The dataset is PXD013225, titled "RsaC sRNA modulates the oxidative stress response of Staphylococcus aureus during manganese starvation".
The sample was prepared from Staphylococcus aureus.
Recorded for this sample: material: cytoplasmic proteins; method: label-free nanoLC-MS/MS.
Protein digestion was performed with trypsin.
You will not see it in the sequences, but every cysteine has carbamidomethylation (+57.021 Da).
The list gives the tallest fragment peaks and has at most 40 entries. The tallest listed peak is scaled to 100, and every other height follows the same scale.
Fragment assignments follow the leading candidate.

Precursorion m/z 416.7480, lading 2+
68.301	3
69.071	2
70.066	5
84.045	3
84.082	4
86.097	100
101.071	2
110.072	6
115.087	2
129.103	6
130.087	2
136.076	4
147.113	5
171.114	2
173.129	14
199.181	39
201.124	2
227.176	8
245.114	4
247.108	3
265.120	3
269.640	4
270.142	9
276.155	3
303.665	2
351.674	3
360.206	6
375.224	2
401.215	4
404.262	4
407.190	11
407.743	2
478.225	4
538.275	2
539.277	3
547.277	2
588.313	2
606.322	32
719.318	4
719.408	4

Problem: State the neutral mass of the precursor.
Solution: Computed: 831.481 Da. Method: (m/z − 1.00728) × 2.

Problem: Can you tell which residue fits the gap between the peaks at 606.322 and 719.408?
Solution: The match is leucine or isoleucine (L/I): gap 113.086, residue mass 113.084.

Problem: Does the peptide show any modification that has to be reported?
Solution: No, there is none to report.

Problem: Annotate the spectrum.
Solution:
- 147.113: y(1) +K
- 404.262: y(3) +RT
- 606.322: y(5) +SD
- 303.665: y(5)²⁺
- 719.408: y(6) +L
- 360.206: y(6)²⁺
- 227.176: b(2) +LL
- 129.103: y(1)-H2O
- 130.087: y(1)-NH3
- 588.313: y(5)-H2O
- 199.181: a(2)
- 407.743: precursor-H2O²⁺
- 173.129: LS-CO internal
- 201.124: LS internal
- 84.082: K-NH3 immonium
- 86.097: L/I immonium

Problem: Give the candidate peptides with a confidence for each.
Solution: LLSDRTK
Confidence: firm, 98%

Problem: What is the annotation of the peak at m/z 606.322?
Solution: The annotation at m/z 606.322 is y(5), which stands for the last 5 residues (SDRTK), charge 1+.

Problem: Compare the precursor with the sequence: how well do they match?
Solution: The mass error is 0.0 ppm, as the calculated m/z is 416.7480.

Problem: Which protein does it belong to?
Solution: Pyruvate kinase (pyk, Q99TG5), residues 343 to 349.